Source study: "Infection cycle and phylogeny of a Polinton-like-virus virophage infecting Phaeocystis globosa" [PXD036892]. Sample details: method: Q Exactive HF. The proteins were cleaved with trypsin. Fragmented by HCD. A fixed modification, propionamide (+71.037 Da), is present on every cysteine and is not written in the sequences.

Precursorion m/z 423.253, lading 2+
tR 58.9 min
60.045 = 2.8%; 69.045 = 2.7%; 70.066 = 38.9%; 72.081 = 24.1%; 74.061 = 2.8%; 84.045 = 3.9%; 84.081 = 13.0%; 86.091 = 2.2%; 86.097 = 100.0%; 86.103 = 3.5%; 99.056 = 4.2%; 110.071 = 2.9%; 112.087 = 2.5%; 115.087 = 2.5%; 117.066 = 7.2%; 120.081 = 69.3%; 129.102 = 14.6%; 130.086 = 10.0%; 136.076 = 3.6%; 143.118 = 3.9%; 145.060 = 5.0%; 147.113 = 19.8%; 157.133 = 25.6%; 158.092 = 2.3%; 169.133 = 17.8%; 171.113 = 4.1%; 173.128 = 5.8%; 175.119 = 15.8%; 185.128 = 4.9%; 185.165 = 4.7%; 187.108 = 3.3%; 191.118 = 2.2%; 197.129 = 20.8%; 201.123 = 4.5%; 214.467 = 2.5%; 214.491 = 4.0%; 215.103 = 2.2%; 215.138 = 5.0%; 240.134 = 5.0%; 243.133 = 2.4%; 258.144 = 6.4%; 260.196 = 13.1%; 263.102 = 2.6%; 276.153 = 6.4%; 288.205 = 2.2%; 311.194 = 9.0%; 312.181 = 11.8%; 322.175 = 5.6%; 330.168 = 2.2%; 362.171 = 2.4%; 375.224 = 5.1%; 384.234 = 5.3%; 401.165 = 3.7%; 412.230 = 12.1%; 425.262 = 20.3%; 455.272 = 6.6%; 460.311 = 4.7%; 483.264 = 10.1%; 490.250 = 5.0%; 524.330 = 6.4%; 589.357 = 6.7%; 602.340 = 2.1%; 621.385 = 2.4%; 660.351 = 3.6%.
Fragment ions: 175.119 y1 | 312.181 y2 | 425.262 y3 | 524.330 y4 | 621.385 y5 | 311.194 y5++ | 322.175 b3 | 158.092 y1-NH3 | 84.045 a1 | 197.129 a2 | 70.066 immonium P | 72.081 immonium V | 86.097 immonium L/I | 110.071 immonium H | 112.087 immonium R-NH3
Potential peptides:
* [Gln->pyro-Glu]-QLPVIHR	0.99
Mods: cyclisation to pyroglutamate on the N-terminus | Bond coverage: 5 of 6 | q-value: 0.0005 | Source protein: Ribosomal protein L15 (PANT1444_LOCUS1709, A0A7S0HAE4) | Stretches of unproven order: Q1-L2